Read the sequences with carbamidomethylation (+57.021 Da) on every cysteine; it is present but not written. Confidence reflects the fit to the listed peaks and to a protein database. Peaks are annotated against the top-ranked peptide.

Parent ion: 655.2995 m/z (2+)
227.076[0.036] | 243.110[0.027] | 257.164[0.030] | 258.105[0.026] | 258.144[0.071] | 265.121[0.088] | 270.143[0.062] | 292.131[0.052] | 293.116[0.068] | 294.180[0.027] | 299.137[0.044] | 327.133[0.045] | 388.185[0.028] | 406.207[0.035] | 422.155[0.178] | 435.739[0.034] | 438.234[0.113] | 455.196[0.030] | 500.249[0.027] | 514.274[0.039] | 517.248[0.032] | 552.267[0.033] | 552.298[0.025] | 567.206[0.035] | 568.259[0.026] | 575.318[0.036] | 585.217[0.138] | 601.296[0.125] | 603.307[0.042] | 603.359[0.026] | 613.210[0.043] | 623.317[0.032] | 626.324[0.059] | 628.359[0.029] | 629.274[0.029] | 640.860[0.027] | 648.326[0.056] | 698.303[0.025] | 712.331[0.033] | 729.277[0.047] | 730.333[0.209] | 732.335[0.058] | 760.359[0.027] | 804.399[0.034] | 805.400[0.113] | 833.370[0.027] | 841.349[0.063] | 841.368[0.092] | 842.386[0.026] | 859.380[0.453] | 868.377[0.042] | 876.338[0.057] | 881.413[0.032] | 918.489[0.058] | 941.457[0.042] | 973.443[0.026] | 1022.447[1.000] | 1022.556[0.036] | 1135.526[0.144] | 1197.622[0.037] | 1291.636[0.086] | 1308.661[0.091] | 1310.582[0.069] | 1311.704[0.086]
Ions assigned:
* 438.23 = y3 +YQK
* 601.30 = y4 +Y
* 730.33 = y5 +E
* 859.38 = y6 +E
* 1022.45 = y7 +Y
* 1135.53 = y8 +I
* 568.26 = y8++
* 258.14 = y2-NH3
* 712.33 = y5-H2O
* 841.37 = y6-H2O
* 270.14 = b3-H2O
* 299.14 = internal-YY-CO
* 327.13 = internal-YY
* 422.16 = internal-YEE
* 585.22 = internal-YEEY
Assignment: SSIYEEYYQK
How sure: very high, 99%
Intensity explained: 56%
Backbone bonds with an ion: 6 of 9
Source protein: Spermidine/putrescine-binding periplasmic protein (potD, P0AFK9)
Species: Escherichia coli
Residues the ladder does not order: Y8-K10

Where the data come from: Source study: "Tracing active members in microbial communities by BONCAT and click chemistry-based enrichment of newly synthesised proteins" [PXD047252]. Organisms in this study: Saccharomyces cerevisiae and Escherichia coli str. K-12 substr. W3110. Recorded for this sample: extract: newly synthesised protein eluate (amino acid-blocked streptavidin beads). Digestion enzyme: trypsin. Mass spectrometer used: Bruker Daltonics timsTOF series.